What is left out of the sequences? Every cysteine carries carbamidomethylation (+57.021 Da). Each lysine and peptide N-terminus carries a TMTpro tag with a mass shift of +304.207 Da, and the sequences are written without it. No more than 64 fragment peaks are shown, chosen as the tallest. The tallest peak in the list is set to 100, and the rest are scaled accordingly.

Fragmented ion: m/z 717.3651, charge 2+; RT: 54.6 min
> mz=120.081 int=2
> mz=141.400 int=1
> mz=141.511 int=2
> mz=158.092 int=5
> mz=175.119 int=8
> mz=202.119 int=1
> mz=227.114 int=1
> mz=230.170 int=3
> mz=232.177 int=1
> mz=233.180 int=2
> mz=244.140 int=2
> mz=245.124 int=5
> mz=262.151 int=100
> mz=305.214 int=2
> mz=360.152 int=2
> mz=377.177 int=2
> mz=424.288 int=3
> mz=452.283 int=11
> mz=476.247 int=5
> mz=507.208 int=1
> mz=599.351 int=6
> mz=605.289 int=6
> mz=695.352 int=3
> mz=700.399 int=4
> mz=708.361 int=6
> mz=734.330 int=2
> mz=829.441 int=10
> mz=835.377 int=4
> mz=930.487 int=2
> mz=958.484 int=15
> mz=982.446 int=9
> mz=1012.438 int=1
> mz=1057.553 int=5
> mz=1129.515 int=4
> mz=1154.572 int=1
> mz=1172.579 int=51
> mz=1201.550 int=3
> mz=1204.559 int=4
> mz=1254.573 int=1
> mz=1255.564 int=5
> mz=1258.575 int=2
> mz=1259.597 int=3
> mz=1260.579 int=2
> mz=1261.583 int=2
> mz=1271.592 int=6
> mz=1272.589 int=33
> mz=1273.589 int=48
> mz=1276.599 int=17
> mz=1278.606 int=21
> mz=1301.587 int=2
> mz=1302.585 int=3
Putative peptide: FFTEEVDSR
Confidence in the match: 99%
Modified residues: only the fixed ones; Monoisotopic mass: 1432.7159 Da; Precursor mass error: -0.2 ppm; Cleavages seen: 8 of 8; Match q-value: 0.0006; Taxon: Mus musculus; Precursor neutral mass: 1432.716 Da; Stretches of unproven order: none
Marked peaks: 120.081 = F immonium, 158.092 = y1-NH3, 175.119 = y1, 244.140 = y2-H2O, 245.124 = y2-NH3, 262.151 = y2, 305.214 = tag ion, 360.152 = y3-NH3, 377.177 = y3, 424.288 = a1, 452.283 = b1, 476.247 = y4, 507.208 = int. FTEE, 599.351 = b2, 605.289 = y5, 700.399 = b3, 708.361 = prec-H2O 2+, 734.330 = y6, 829.441 = b4, 835.377 = y7, 930.487 = a5, 958.484 = b5, 982.446 = y8, 1057.553 = b6, 1154.572 = b7-H2O, 1172.579 = b7

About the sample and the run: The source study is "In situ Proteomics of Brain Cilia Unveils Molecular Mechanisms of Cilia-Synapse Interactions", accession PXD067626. This sample is of Mus musculus origin. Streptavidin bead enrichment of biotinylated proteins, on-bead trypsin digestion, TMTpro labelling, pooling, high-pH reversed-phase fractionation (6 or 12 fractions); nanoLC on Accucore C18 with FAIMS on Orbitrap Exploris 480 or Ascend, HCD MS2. Conditions of this sample: extract: streptavidin-enriched biotinylated proteins; fraction: fraction 3. Proteins were digested with trypsin. Fragmentation mode: HCD.